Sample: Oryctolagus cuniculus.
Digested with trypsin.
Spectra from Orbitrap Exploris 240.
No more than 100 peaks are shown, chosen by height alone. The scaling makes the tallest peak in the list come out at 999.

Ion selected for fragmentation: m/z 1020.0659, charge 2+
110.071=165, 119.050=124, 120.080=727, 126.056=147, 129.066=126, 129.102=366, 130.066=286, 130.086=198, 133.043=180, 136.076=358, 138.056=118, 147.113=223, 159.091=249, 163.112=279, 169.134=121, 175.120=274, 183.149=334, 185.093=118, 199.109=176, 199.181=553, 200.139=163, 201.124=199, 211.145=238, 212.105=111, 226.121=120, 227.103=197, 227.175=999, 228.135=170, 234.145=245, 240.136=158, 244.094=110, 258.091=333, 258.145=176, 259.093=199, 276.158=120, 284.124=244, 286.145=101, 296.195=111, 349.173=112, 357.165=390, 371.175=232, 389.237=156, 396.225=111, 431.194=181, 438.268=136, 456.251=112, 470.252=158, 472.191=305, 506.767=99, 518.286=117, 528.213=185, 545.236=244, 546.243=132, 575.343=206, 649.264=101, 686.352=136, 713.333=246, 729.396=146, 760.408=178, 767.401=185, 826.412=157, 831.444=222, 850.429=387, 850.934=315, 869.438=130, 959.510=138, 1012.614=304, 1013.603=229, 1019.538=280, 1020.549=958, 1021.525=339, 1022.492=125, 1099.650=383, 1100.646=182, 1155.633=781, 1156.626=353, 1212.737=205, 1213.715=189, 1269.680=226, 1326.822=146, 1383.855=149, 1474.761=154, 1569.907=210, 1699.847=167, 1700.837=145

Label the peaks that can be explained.
147.11 -> y1 | 276.16 -> y2 | 389.24 -> y3 | 518.29 -> y4 | 760.41 -> y6 | 831.44 -> y7 | 959.51 -> y8 | 1155.63 -> y10 | 1269.68 -> y11 | 1699.85 -> y15 | 850.43 -> y15(2+) | 227.18 -> b2 | 129.10 -> y1-18 | 130.09 -> y1-17 | 258.15 -> y2-18 | 199.18 -> a2 | 284.12 -> int(PEG) | 396.23 -> int(PVQA) | 431.19 -> int(PEGF) | 545.24 -> int(PEGFN) | 120.08 -> F immonium | 546.24 -> int(PEGFN) iso1 | 850.93 -> y15(2+) iso1 | 1700.84 -> y15 iso1

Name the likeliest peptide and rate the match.
ILLPEGFNPVQALEELEK, probability 0.90

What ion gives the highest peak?
m/z 227.175 represents b2, namely the first 2 residues (IL), charge 1+.

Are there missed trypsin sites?
It has none.